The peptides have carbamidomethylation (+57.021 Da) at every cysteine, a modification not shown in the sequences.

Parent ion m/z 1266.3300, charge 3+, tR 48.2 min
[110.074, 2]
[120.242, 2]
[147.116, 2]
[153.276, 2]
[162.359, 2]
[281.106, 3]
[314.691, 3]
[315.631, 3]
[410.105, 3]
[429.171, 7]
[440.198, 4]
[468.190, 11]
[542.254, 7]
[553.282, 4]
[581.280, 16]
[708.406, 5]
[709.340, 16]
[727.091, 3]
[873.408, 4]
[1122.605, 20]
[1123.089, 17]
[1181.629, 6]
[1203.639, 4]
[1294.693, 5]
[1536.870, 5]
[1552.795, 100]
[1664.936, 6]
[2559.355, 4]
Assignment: RILPDGTVDGTRDRSDQHIQLQ(+0.98)LSAESVGEVYIK, probability 20% or RILPDGTVDGTRDRSDQHIQ(+0.98)LQLSAESVGEVYIK, probability 15% or RILPDGTVDGTRDRSDQ(+0.98)HIQLQLSAESVGEVYIK, probability 15% or RILPDGTVDGTRDRSDQHIQLQLSAESVGEVYIK via the M+1 peak, probability 5% or other, probability 45%
Annotation, taking the likeliest candidate:
1123.089 → y20^2+
468.190 → int SDQH
1181.629 → y11
1294.693 → y12
708.406 → y6
1536.870 → y14
147.116 → y1
110.074 → imm H

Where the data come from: The specimen is from Homo sapiens. Fragmentation used: HCD.